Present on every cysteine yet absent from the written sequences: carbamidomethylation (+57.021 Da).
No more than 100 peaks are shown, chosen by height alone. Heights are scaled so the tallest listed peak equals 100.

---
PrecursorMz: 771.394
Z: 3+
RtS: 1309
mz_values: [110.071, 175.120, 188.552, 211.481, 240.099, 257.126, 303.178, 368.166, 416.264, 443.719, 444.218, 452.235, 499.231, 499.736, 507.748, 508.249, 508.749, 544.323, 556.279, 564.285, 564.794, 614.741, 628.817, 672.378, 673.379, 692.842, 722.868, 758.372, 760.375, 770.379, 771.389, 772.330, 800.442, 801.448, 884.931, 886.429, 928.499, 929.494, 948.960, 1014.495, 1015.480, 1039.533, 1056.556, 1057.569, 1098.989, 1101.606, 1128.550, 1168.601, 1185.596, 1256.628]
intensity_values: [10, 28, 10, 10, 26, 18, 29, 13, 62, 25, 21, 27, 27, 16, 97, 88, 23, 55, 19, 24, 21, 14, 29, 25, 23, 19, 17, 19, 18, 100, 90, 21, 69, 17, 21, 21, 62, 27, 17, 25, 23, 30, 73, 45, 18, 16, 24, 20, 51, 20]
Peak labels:
y1 175.120
y2 303.178
y3 416.264
y4 544.323
y5 672.378
y6 800.442
y7 928.499
y8 1056.556
y9 1185.596
b6 758.372
b7 886.429
b7^2 443.719
b8 1014.495
b8^2 507.748
b9^2 564.285
b10 1256.628
b10^2 628.817
b11^2 692.842
b14^2 884.931
b15^2 948.960
y8-NH3 1039.533
b8-NH3^2 499.231
precursor^3 771.389
internal QQ 257.126
imm H 110.071
b7^2 iso1 444.218
b8-NH3^2 iso1 499.736
b8^2 iso1 508.249
b8^2 iso2 508.749
y6 iso1 801.448
y7 iso1 929.494
y8 iso1 1057.569
Possible peptides: {"LHHQNQQQIQ[Deamidated]QQQQQLQR": "98%"}
Modified residues: deamidation on Q10 | Calculated mass: 2311.1530 Da | Explained intensity: 74% | Bond coverage: 12 of 17 | From protein: Mediator of RNA polymerase II transcription subunit 15 (MED15, Q96RN5) | Residues: 223-240 | Organism: Homo sapiens | Measured neutral mass: 2311.160 Da | Order taken from the database: L1-Q6

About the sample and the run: Sampled organism(s): Homo sapiens. Proteolysis was carried out with trypsin. Fragmentation by HCD.